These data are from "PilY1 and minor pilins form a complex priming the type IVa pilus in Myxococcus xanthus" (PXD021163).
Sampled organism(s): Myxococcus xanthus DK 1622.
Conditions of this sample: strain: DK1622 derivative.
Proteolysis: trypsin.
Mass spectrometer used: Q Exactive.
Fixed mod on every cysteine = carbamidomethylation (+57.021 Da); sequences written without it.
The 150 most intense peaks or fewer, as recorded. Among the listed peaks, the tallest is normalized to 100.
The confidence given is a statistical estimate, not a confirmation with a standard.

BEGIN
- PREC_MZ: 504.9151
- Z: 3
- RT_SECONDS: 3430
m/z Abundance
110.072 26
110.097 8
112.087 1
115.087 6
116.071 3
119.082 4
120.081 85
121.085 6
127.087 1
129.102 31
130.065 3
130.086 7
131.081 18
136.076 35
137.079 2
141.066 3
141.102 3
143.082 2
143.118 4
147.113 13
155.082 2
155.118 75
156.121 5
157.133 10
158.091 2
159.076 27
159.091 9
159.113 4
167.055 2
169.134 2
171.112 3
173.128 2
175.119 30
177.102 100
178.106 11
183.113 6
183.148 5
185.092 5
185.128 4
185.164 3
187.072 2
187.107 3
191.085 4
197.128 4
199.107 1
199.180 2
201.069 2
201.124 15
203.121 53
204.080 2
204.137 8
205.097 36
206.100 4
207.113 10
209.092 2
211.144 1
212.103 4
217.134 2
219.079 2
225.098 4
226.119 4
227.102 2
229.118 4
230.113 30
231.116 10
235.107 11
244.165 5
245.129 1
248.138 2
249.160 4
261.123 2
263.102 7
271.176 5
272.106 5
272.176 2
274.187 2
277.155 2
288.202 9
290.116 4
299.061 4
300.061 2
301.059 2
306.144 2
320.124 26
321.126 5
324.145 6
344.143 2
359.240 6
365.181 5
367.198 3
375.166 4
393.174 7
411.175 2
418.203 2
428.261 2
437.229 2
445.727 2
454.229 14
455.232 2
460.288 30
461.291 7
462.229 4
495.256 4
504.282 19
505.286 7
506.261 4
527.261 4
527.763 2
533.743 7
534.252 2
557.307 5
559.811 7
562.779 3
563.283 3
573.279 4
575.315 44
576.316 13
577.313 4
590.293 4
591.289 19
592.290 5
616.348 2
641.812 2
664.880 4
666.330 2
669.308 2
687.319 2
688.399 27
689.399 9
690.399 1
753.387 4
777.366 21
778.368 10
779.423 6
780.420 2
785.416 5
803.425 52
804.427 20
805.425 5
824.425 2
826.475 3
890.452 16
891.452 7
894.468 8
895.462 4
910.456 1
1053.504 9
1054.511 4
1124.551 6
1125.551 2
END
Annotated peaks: 110.072 = imm. H, 129.102 = y1-H2O, 130.086 = y1-NH3, 136.076 = imm. Y, 137.079 = imm. Y isotope, 147.113 = y1, 159.091 = imm. W, 187.107 = y2-NH3, 203.121 = a2, 204.137 = y2, 212.103 = internal SAA-H2O, 230.113 = internal SAA, 231.116 = internal SAA isotope, 272.106 = internal MSA-H2O, 290.116 = internal MSA, 306.144 = internal AAY, 367.198 = y3, 393.174 = internal SAAY, 411.175 = internal WHS, 437.229 = internal IWH, 445.727 = y7(2+), 454.229 = y4, 455.232 = y4 isotope, 527.261 = y8(2+), 527.763 = y8(2+) isotope, 562.779 = y9(2+), 563.283 = y9(2+) isotope, 573.279 = y5-H2O, 591.289 = y5, 592.290 = y5 isotope, 641.812 = y11(2+), 777.366 = y6, 778.368 = y6 isotope, 890.452 = y7, 891.452 = y7 isotope, 1124.551 = y9, 1125.551 = y9 isotope
Sequences that fit:
#1 VMSAAYIWHSYGK: secure
Chemical formula: C71H101N17O18S
Precursor mass error: +0.2 ppm
Bonds covered: 10 of 12
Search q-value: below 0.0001
Source protein: Peptidase, M16B family member (MXAN_7497, Q1CVH3)
Location: 208-220
Species: Myxococcus xanthus
Measured neutral mass: 1511.723 Da
Residues the ladder does not order: V1-M2, S3-A4